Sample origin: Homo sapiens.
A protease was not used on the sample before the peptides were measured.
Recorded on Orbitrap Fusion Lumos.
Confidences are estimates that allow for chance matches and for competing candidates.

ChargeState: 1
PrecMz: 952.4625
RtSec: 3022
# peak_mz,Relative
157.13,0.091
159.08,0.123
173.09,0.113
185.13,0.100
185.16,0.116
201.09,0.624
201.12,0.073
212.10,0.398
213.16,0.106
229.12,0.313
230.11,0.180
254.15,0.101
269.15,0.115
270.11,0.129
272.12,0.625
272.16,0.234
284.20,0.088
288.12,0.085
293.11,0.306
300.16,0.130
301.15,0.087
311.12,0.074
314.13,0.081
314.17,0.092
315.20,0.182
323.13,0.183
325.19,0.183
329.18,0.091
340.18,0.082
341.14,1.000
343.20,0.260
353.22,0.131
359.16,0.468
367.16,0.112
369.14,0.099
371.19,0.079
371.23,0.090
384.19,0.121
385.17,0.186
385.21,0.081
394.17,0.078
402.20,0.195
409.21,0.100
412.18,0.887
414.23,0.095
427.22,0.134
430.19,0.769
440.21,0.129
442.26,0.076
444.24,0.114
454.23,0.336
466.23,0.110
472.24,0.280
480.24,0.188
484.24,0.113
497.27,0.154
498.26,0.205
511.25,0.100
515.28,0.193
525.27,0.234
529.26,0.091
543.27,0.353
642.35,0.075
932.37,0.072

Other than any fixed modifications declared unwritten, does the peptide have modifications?
The answer is no.

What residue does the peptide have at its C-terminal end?
Tyrosine [Y].

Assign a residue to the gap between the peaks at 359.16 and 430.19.
The gap amounts to 71.03; the matching residue is alanine (A) at residue mass 71.04.

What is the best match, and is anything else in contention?
AEASAIVEY, probability 0.99

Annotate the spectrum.
157.13 int(AI-CO), 159.08 int(AS), 173.09 a2, 185.13 int(AI), 185.16 int(IV-CO), 201.09 b2, 201.12 int(VE-CO), 212.10 int(ASA-H2O), 213.16 int(IV), 229.12 int(VE), 230.11 int(ASA), 254.15 int(SAI-H2O), 270.11 int(EAS-H2O), 272.12 b3, 272.16 int(SAI), 284.20 int(AIV), 288.12 int(EAS), 293.11 y2-H2O, 311.12 y2, 341.14 b4-H2O, 343.20 int(ASAI), 359.16 b4, 371.23 int(SAIV), 402.20 a5, 412.18 b5-H2O, 430.19 b5, 515.28 a6, 525.27 b6-H2O, 543.27 b6, 642.35 b7

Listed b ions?
b2, b3, b4, b5, b6 and b7.

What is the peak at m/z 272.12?
mz=272.12; ion=b3; description=the first 3 residues (AEA), charge 1+

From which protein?
Pumilio homolog 3 (PUM3, Q15397), residues 249 to 257.